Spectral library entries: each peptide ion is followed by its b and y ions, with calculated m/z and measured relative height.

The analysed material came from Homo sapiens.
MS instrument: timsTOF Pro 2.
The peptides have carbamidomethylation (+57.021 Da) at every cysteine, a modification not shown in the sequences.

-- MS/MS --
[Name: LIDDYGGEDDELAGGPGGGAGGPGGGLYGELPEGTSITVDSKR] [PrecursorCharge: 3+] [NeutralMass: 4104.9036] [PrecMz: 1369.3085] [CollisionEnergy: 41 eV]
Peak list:
[457.229, 0.54] b4, [620.293, 0.32] b5, [645.338, 1.00] y12^2, [701.880, 0.79] y13^2, [705.389, 0.83] y6, [876.444, 0.58] y16^2, [1018.518, 0.71] y20^2, [1289.670, 0.50] y12
[1293.643, 0.13] y28^2, [1335.559, 0.35] b12

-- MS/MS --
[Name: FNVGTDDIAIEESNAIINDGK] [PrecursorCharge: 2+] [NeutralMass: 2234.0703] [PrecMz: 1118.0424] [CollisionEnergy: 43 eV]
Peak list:
[361.187, 1.00] b3, [433.204, 0.52] y4, [519.256, 0.60] b5, [546.288, 0.36] y5, [659.372, 0.51] y6, [730.409, 0.11] y7, [749.310, 0.44] b7, [844.452, 0.51] y8
[862.394, 0.33] b8, [931.484, 0.44] y9, [933.431, 0.62] b9, [1046.515, 0.64] b10, [1060.527, 0.54] y10, [1175.558, 0.64] b11, [1189.570, 0.25] y11, [1302.654, 0.34] y12
[1304.600, 0.60] b12, [1373.691, 0.32] y13, [1391.633, 0.56] b13, [1505.675, 0.36] b14, [1576.713, 0.31] b15

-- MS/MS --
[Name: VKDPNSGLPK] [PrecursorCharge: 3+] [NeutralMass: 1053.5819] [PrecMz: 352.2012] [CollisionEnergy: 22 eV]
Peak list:
[244.166, 0.85] y2, [343.198, 0.82] b3, [414.271, 0.54] y4, [440.250, 0.15] b4, [478.264, 0.89] y9^2, [501.303, 0.68] y5, [554.293, 0.94] b5, [615.346, 0.71] y6
[698.347, 0.14] b7, [712.399, 1.00] y7, [811.431, 0.15] b8, [827.426, 0.86] y8

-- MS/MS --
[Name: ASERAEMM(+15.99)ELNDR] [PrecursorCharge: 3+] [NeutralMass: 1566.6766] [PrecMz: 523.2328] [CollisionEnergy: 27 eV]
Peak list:
[258.132, 0.05] b5^2, [290.146, 0.11] y2, [322.654, 0.07] b6^2, [388.174, 0.10] b7^2, [397.179, 0.06] y6^2, [404.189, 0.48] y3, [444.220, 0.10] b4, [461.691, 0.25] b8^2
[462.699, 0.07] y7^2, [515.257, 0.06] b5, [517.273, 0.62] y4, [526.213, 0.18] b9^2, [527.221, 0.06] y8^2, [562.739, 0.06] y9^2, [582.755, 0.06] b10^2, [639.776, 0.04] b11^2
[640.790, 0.09] y10^2, [644.300, 0.64] b6, [646.315, 1.00] y5, [697.290, 0.06] b12^2, [705.311, 0.30] y11^2, [748.827, 0.44] y12^2, [775.340, 0.80] b7, [793.351, 0.24] y6
[922.376, 0.10] b8, [924.391, 0.03] y7, [1051.418, 0.07] b9, [1053.434, 0.02] y8, [1124.471, 0.01] y9

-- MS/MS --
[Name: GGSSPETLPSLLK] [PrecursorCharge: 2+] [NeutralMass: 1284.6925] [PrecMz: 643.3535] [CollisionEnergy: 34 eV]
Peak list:
[260.197, 0.17] y2, [289.114, 0.39] b4, [373.281, 0.15] y3, [460.313, 0.25] y4, [557.366, 0.67] y5, [616.257, 0.24] b7, [670.450, 0.39] y6, [729.341, 0.11] b8
[771.497, 0.18] y7, [900.540, 0.24] y8, [997.593, 1.00] y9, [1026.510, 0.25] b11, [1084.625, 0.19] y10, [1171.657, 0.20] y11

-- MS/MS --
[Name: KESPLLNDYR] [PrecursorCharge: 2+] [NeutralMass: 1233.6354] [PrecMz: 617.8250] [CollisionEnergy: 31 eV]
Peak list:
[338.182, 1.00] y2, [345.177, 0.34] b3, [453.209, 1.00] y3, [567.252, 0.67] y4, [668.398, 0.60] b6, [782.441, 0.39] b7, [793.420, 0.62] y6, [890.473, 0.47] y7
[897.468, 0.34] b8, [977.505, 0.55] y8, [1060.531, 0.41] b9, [1106.548, 0.53] y9

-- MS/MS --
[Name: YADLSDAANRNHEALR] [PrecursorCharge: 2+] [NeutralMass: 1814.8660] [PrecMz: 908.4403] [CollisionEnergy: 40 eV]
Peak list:
[359.240, 1.00] y3, [625.342, 0.31] y5, [739.385, 0.25] y6, [895.486, 0.45] y7, [1077.496, 0.29] b10, [1191.539, 0.55] b11, [1528.677, 0.81] b14

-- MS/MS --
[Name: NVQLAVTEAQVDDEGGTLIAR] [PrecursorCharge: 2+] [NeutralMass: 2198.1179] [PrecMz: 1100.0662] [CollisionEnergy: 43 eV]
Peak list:
[214.119, 0.70] b2, [246.156, 0.56] y2, [342.177, 0.72] b3, [359.240, 0.70] y3, [526.298, 0.94] b5, [625.367, 0.30] b6, [687.415, 0.67] y7, [726.414, 0.37] b7
[816.457, 0.53] y8, [855.457, 0.66] b8, [926.494, 0.61] b9, [931.484, 0.25] y9, [1046.511, 0.62] y10, [1054.553, 0.48] b10, [1145.580, 0.62] y11, [1153.621, 0.65] b11
[1273.638, 1.00] y12, [1574.766, 0.56] y15

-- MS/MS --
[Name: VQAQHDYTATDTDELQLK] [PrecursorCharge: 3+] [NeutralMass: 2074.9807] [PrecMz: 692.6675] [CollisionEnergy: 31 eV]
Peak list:
[228.134, 0.24] b2, [260.197, 0.33] y2, [299.171, 0.31] b3, [388.255, 0.26] y3, [421.693, 0.44] b7^2, [423.732, 0.50] y7^2, [427.230, 0.17] b4, [472.217, 0.50] b8^2
[481.245, 0.47] y8^2, [501.340, 0.17] y4, [507.736, 0.32] b9^2, [531.769, 0.42] y9^2, [558.259, 0.33] b10^2, [567.288, 0.31] y10^2, [615.773, 0.51] b11^2, [617.812, 0.50] y11^2
[630.382, 0.28] y5, [666.297, 0.35] b12^2, [679.316, 0.46] b6, [723.810, 0.46] b13^2, [745.409, 0.71] y6, [788.332, 0.38] b14^2, [825.386, 0.49] y14^2, [842.379, 0.33] b7
[844.874, 0.35] b15^2, [846.457, 1.00] y7, [889.416, 0.28] y15^2, [908.903, 0.21] b16^2, [924.934, 0.35] y16^2, [943.427, 0.16] b8, [961.484, 0.48] y8, [988.963, 0.64] y17^2
[1014.464, 0.79] b9, [1062.531, 0.35] y9, [1115.512, 0.32] b10, [1133.568, 0.29] y10, [1230.539, 0.13] b11, [1234.616, 0.19] y11

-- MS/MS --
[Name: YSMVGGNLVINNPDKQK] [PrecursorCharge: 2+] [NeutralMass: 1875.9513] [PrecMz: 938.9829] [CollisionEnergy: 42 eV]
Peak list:
[382.143, 0.50] b3, [538.233, 1.00] b5, [615.346, 0.60] y5, [709.297, 0.14] b7, [822.381, 0.65] b8, [843.432, 0.39] y7, [921.450, 0.33] b9, [956.516, 0.65] y8
[1034.534, 0.68] b10, [1055.584, 0.56] y9, [1148.577, 0.36] b11, [1168.668, 0.14] y10, [1262.620, 0.60] b12, [1396.754, 0.75] y13

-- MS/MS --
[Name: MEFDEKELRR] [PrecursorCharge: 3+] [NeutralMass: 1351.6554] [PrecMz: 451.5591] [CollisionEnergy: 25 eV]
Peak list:
[261.090, 0.19] b2, [408.159, 0.04] b3, [415.746, 0.26] y6^2, [444.304, 0.09] y3, [473.259, 0.13] y7^2, [546.793, 1.00] y8^2, [573.347, 0.15] y4, [589.779, 0.07] b9^2
[611.315, 0.69] y9^2, [701.442, 0.08] y5, [830.484, 0.16] y6, [909.366, 0.04] b7, [1092.580, 0.07] y8

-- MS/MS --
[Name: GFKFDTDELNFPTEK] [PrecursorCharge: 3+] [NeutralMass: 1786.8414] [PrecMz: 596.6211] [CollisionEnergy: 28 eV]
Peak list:
[276.155, 0.18] y2, [311.166, 0.32] y5^2, [348.671, 0.31] b6^2, [368.187, 0.27] y6^2, [377.203, 0.38] y3, [406.185, 0.40] b7^2, [424.729, 0.31] y7^2, [470.706, 0.20] b8^2
[474.256, 0.70] y4, [480.261, 0.21] b4, [527.248, 0.17] b9^2, [584.269, 0.40] b10^2, [595.287, 0.61] b5, [597.288, 0.25] y10^2, [621.324, 0.52] y5, [657.804, 0.23] b11^2
[696.335, 0.40] b6, [706.330, 0.26] b12^2, [735.367, 1.00] y6, [792.383, 0.23] y13^2, [811.362, 0.30] b7, [821.375, 0.14] b14^2, [848.451, 0.58] y7, [940.405, 0.73] b8
[977.494, 0.17] y8, [1053.489, 0.23] b9, [1092.521, 0.20] y9, [1167.532, 0.23] b10

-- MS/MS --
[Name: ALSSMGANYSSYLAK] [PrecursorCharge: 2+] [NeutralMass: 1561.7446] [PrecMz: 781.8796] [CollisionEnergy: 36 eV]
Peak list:
[272.160, 0.45] b3, [331.234, 0.26] y3, [359.193, 0.33] b4, [490.233, 0.19] b5, [494.297, 0.37] y4, [547.254, 0.46] b6, [581.329, 0.30] y5, [618.292, 0.30] b7
[668.361, 0.96] y6, [732.334, 0.19] b8, [831.425, 0.79] y7, [895.398, 0.26] b9, [945.468, 1.00] y8, [982.430, 0.26] b10, [1016.505, 0.74] y9, [1073.526, 0.35] y10
[1204.567, 0.28] y11, [1232.525, 0.05] b12, [1291.599, 0.32] y12, [1345.609, 0.23] b13, [1378.631, 0.29] y13, [1416.646, 0.30] b14

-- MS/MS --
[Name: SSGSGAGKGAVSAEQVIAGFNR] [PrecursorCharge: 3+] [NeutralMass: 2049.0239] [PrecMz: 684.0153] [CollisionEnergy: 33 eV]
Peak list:
[232.093, 0.13] b3, [339.190, 0.21] y6^2, [430.217, 0.17] b11^2, [436.230, 0.19] y3, [447.183, 0.22] b6, [473.733, 0.22] b12^2, [493.252, 0.36] y4, [504.205, 0.19] b7
[517.275, 0.18] y9^2, [564.289, 0.55] y5, [573.773, 0.39] b14^2, [596.309, 0.06] y11^2, [637.802, 0.53] b15^2, [645.844, 0.17] y12^2, [677.373, 1.00] y6, [687.336, 0.15] b16^2
[689.321, 0.11] b9, [743.878, 0.13] b17^2, [760.358, 0.18] b10, [773.920, 0.13] y15^2, [776.441, 0.28] y7, [779.397, 0.14] b18^2, [802.431, 0.10] y16^2, [859.427, 0.06] b11
[866.460, 0.16] y18^2, [904.500, 0.15] y8, [938.463, 0.07] b21^2, [938.487, 0.11] y20^2, [946.459, 0.11] b12, [982.003, 0.11] y21^2, [1017.496, 0.23] b13, [1033.542, 0.12] y9
[1104.580, 0.11] y10, [1146.539, 0.07] b14, [1274.597, 0.12] b15, [1290.680, 0.03] y12